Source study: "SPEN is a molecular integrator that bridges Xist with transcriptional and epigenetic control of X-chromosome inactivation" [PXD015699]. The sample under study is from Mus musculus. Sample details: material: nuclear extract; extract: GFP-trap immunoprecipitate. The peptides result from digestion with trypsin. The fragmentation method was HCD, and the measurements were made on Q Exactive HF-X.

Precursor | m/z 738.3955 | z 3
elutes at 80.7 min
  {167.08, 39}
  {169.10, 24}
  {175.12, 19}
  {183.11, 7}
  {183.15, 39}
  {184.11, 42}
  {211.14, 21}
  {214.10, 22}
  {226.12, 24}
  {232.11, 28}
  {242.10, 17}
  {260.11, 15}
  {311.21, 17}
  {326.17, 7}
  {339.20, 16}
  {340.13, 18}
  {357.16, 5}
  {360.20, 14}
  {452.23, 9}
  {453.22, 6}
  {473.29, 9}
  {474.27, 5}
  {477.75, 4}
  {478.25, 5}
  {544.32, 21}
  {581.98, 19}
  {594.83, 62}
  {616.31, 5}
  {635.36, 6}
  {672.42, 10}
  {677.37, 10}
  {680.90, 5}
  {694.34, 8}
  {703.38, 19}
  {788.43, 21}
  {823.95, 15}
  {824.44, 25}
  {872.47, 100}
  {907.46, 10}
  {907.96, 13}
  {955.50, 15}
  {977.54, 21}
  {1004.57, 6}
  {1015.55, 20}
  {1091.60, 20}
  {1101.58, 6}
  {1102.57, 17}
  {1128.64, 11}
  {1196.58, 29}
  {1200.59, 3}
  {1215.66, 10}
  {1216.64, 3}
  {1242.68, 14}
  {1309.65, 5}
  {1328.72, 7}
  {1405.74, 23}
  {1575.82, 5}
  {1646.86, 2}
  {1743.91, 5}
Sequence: QMPLPAGIYNLDDLKALGQR (0.99)
PTMs: none
Molecular formula: C98H161N27O29S
Calculated monoisotopic mass: 2212.1674 Da
Precursor error: -1.2 ppm
Explained intensity: 58%
Bonds covered: 14 of 19
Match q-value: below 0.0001
Measured neutral mass: 2212.165 Da
Ions assigned: 175.12 = y1, 360.20 = y3, 473.29 = y4, 544.32 = y5, 672.42 = y6, 1015.55 = y9, 1128.64 = y10, 1242.68 = y11, 1405.74 = y12, 703.38 = y12²⁺, 788.43 = y14²⁺, 823.95 = y15²⁺, 872.47 = y16²⁺, 977.54 = y18²⁺, 260.11 = b2, 357.16 = b3, 242.10 = b2-H2O, 340.13 = b3-NH3, 452.23 = b4-H2O, 453.22 = b4-NH3, 232.11 = a2, 169.10 = internal-PA, 183.15 = internal-PL-CO, 211.14 = internal-PL, 226.12 = internal-PAG, 339.20 = internal-LPAG, 616.31 = internal-PAGIYN, 824.44 = y15²⁺ M+1